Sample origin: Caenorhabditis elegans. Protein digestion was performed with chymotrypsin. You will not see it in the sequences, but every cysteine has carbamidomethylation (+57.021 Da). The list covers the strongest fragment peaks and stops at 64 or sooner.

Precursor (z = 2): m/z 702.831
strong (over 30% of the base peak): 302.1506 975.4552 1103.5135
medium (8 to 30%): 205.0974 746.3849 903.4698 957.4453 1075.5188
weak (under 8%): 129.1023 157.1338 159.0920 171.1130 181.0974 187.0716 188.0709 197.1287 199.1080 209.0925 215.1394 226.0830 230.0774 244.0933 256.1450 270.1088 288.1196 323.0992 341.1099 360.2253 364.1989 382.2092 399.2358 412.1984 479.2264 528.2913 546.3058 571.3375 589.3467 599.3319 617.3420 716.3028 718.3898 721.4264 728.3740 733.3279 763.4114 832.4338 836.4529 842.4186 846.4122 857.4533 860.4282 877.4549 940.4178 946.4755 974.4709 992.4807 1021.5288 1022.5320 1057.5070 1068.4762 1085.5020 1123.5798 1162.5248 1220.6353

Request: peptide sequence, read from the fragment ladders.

Precursor: m/z 702.831; charge: 2+; neutral mass: 1403.647 Da.

The y ions, taken from the C-terminus, build up from water plus a proton (19.018):
y1 205.0974: +186.0796 = W
y2 302.1506: +97.0532 = P
y ion 1162.5248: +860.3742 = a gap, left open
Subtracting the last y ion from MH+: 242.13 = a gap, perhaps E + L/I, or K + N

The b-ion series, read from the N-terminus, with a start of 1.007 (one proton):
b ion 399.2358: +398.2285 = a gap, left open
b ion 546.3058: +147.0700 = F
b ion 617.3420: +71.0362 = A
b ion 746.3849: +129.0429 = E
b ion 860.4282: +114.0433 = N
b ion 975.4552: +115.0270 = D
b ion 1103.5135: +128.0583 = Q
The whole peptide (MH+ - H2O) lies 283.13 above the last b ion, matching a gap, perhaps P + W

Given the precursor mass, the b ion at 399.2358 and the y ion at 1162.5248 break bonds that are 156.10 apart: R

Combined: [242.13]RFAENDQPW. These steps give only the mass of each gap.

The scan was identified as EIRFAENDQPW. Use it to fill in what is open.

- EI: calculated 242.127, observed 242.13
Total: 1403.647 Da calculated, 1403.647 Da from the precursor.

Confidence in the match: 0.99
Fragment ions: 159.0920 W immonium, 205.0974 y1, 215.1394 a2, 226.0830 int(EN-H2O), 230.0774 int(ND), 244.0933 int(EN), 302.1506 y2, 382.2092 b3-NH3, 399.2358 b3, 412.1984 y3-H2O, 479.2264 b8-H2O²⁺, 528.2913 b4-H2O, 546.3058 b4, 589.3467 a5, 599.3319 b5-H2O, 617.3420 b5, 718.3898 a6, 728.3740 b6-H2O, 746.3849 b6, 832.4338 a7, 842.4186 b7-H2O, 860.4282 b7, 957.4453 b8-H2O, 975.4552 b8, 1075.5188 a9, 1085.5020 b9-H2O, 1103.5135 b9, 1162.5248 y9